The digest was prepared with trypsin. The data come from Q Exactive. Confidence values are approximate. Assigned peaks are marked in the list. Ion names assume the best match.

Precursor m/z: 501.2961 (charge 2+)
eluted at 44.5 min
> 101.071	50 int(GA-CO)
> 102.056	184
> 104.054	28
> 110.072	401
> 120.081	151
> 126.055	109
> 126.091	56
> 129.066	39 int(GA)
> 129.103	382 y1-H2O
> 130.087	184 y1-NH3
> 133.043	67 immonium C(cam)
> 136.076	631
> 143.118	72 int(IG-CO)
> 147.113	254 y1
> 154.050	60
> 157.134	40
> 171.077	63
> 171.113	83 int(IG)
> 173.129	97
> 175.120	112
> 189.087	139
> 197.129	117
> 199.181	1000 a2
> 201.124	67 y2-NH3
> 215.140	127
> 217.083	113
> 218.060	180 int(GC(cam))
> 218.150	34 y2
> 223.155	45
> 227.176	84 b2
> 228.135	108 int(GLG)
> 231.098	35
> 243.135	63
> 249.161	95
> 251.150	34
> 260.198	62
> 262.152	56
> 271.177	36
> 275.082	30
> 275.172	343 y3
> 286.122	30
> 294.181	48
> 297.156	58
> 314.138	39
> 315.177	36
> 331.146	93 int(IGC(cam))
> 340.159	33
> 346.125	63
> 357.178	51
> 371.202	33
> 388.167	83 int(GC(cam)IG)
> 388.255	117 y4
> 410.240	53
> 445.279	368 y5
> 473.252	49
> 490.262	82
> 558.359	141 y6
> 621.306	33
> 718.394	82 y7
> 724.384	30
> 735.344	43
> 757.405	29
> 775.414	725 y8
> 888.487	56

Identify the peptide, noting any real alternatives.
LIGC(cam)IGLGAK
How sure: 0.99